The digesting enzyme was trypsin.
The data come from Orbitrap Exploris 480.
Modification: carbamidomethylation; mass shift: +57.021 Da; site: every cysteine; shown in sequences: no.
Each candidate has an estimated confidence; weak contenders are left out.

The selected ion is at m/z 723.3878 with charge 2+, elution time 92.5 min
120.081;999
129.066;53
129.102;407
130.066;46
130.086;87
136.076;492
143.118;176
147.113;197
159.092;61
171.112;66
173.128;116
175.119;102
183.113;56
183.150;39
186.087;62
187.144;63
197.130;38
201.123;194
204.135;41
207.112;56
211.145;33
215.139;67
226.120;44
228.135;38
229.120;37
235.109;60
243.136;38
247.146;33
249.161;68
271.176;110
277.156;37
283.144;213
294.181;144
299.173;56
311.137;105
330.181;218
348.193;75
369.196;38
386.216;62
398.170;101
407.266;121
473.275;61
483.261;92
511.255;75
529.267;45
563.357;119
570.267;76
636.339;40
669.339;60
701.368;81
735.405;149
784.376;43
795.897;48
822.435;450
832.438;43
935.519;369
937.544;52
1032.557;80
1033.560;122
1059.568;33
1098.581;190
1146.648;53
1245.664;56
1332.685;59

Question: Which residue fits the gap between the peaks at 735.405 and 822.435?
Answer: Gap: 87.030 | Match: serine (S) | Residue mass: 87.032

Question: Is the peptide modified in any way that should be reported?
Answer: No reportable modification.

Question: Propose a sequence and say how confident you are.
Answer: LSFYLSGDGVLFK
Confidence: 99%
Next best: -

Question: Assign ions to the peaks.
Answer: {"120.081": "imm. F", "129.102": "y1-H2O", "130.086": "y1-NH3", "136.076": "imm. Y", "147.113": "y1", "173.128": "a2", "183.113": "b2-H2O", "201.123": "b2", "207.112": "int(SF-CO)", "235.109": "int(SF)", "277.156": "y2-NH3", "283.144": "int(FY-CO)", "294.181": "y2", "311.137": "int(FY)", "330.181": "b3-H2O", "348.193": "b3", "398.170": "int(SFY)", "407.266": "y3", "483.261": "a4", "511.255": "b4", "563.357": "y5", "735.405": "y7", "822.435": "y8", "935.519": "y9", "1098.581": "y10", "1332.685": "y12"}

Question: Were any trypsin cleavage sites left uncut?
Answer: Missed sites: 0.

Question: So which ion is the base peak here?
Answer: It is imm. F at m/z 120.081: the immonium ion of phenylalanine.

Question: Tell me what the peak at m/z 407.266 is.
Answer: You are looking at y3 at m/z 407.266, which corresponds to the last 3 residues (LFK), charge 1+.

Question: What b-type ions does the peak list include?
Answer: b2, b3 and b4.